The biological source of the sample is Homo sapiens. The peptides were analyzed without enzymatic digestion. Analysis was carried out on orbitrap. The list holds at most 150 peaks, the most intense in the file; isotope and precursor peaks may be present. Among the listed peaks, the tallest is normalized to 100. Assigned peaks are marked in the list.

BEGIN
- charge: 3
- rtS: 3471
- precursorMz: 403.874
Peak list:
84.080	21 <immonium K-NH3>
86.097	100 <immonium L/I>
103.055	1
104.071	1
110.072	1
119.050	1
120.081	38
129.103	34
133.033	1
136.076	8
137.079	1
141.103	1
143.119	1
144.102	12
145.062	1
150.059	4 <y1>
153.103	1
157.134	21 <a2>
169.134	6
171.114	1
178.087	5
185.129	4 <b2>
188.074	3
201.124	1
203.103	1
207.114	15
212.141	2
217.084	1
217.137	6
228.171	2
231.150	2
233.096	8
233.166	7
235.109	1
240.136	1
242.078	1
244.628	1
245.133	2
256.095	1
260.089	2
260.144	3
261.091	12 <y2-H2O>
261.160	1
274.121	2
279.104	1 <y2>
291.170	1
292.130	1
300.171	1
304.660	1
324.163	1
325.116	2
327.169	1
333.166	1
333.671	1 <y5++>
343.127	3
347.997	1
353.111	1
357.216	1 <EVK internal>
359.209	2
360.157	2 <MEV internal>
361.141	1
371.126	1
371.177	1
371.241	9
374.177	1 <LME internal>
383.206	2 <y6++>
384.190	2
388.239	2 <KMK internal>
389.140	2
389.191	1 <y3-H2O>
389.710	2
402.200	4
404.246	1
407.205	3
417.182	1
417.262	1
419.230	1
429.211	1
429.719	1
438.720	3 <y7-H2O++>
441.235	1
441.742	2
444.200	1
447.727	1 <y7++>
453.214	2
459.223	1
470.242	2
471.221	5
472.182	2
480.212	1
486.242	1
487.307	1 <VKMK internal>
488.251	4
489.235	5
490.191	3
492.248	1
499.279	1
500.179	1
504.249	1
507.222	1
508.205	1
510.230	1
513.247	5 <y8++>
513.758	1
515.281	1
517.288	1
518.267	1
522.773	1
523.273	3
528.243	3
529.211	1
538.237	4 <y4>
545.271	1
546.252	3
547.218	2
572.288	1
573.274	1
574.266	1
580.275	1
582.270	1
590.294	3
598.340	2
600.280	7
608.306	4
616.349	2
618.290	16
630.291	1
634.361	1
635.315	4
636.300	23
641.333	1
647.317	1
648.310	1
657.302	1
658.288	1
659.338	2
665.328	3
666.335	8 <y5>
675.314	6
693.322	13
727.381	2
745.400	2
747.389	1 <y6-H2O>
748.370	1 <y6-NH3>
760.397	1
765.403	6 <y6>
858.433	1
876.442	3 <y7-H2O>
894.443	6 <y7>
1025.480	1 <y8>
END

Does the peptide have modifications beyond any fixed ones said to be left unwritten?
None to report.

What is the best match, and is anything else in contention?
ALMEVKMKEM (prob. 99%)

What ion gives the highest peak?
The signal at m/z 86.097 corresponds to immonium L/I, namely the immonium ion of leucine or isoleucine.